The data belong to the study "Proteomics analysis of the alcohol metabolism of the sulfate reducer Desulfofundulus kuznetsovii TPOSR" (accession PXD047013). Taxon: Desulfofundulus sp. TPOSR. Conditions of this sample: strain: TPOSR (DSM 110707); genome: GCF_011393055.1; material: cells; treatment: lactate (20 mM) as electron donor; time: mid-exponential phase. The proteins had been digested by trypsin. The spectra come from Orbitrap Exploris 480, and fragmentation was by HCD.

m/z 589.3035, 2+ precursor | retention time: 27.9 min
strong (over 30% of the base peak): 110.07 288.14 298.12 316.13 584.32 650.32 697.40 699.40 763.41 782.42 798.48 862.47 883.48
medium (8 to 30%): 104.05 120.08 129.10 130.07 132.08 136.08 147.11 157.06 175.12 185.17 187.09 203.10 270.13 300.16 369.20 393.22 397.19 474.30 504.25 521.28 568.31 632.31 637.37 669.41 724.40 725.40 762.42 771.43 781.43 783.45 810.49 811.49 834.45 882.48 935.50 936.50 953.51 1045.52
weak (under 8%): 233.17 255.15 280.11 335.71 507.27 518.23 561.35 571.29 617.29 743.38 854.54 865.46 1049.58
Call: EWVLEQM[+15.9949]VK
Chance of being right: 99%
Not ruled out: -
Formula: C53H84N12O16S | Theoretical neutral mass: 1176.5849 Da | Cleavages seen: 6 of 8 | Source protein: Homocitrate synthase NifV (SAMN02745219_02409, A0A1M6IT90) | Protein positions: 125-133 | Observed mass: 1176.592 Da | Stretches of unproven order: E1-W2, M7-V8
Ions assigned:
| m/z | ion |
|---|---|
| 147.11 | y1+ |
| 393.22 | y3+ |
| 521.28 | y4+ |
| 650.32 | y5+ |
| 763.41 | y6+ |
| 862.47 | y7+ |
| 316.13 | b2+ |
| 129.10 | y1-H2O+ |
| 504.25 | y4-NH3+ |
| 632.31 | y5-H2O+ |
| 699.40 | y6-CH4SO+ |
| 798.48 | y7-CH4SO+ |
| 298.12 | b2-H2O+ |
| 397.19 | b3-H2O+ |
| 288.14 | a2+ |
| 518.23 | internal LEQM[+15.9949] |
| 104.05 | immonium M |